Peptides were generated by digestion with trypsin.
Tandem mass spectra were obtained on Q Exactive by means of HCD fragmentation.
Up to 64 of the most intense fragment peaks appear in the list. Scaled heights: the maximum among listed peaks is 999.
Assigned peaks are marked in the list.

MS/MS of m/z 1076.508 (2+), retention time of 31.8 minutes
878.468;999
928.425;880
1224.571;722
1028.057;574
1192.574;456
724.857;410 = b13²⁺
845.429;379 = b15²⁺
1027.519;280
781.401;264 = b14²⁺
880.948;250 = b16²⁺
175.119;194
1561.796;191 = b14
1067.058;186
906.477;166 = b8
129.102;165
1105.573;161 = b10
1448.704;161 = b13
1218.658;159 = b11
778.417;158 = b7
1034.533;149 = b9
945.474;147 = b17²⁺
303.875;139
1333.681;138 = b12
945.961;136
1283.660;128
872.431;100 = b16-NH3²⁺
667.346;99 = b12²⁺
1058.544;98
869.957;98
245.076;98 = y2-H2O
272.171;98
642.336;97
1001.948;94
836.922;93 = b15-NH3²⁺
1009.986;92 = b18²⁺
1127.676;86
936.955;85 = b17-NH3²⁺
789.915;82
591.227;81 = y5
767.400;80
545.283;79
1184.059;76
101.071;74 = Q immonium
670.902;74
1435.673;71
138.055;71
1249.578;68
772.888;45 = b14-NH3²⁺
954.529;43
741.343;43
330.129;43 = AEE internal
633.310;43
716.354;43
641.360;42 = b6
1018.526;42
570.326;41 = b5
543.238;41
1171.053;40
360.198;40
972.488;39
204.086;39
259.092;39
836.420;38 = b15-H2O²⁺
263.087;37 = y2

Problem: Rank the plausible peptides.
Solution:
  KALQEAHQQALDDLQAEED	almost certain, 99%

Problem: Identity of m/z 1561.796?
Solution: The annotation at m/z 1561.796 is b14, which stands for the first 14 residues (KALQEAHQQALDDL), charge 1+.

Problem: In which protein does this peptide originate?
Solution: Myosin-3 (MYH3, P11055), residues 998 to 1016 (not unique: other genes encoding it, 1).

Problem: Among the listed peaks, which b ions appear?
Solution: b5, b6, b7, b8, b9, b10, b11, b12, b13, b14, b15, b16, b17 and b18.

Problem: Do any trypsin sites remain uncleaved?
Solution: missed=1; after K1.